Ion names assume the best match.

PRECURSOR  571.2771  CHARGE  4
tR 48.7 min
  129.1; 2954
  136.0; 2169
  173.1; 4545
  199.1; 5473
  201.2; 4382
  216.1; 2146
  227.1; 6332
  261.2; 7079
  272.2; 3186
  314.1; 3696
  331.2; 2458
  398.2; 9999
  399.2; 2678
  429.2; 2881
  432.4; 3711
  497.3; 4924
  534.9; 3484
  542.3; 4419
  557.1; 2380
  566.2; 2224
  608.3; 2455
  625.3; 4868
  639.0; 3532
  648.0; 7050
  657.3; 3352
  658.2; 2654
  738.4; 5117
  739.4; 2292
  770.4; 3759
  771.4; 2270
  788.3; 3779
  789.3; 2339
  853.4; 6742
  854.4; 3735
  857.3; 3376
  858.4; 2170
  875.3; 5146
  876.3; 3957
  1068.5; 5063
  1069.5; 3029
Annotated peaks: 261.2 (y3), 398.2 (y4), 497.3 (y5), 625.3 (y6), 738.4 (y7), 853.4 (y8), 534.9 (y10++), 648.0 (y12++), 432.4 (y12+++), 201.2 (b2), 542.3 (b5), 770.4 (b7), 129.1 (y1-H2O), 331.2 (b3-NH3), 173.1 (a2), 1068.5 (y10 or b20++), 399.2 (y4 isotope), 739.4 (y7 isotope), 771.4 (b7 isotope), 854.4 (y8 isotope)
Possible sequences: {"ISFGHIDMSPESQDLQVHGGK": "99%"}
Molecular formula: C98H152N28O33S
Calculated monoisotopic mass: 2281.0797 Da
Precursor error: -0.2 ppm
Explained intensity: 58%
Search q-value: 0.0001
Measured neutral mass: 2281.079 Da

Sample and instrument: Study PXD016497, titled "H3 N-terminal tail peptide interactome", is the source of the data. Derived from Xenopus laevis. Sample details: material: egg extract; extract: biotinylated H3.3 N-terminal tail peptide pull-down, streptavidin beads. Protease for the digest: trypsin. Measured on Orbitrap Fusion (HCD). Low-resolution MS/MS; allow 0.5 m/z on fragment masses.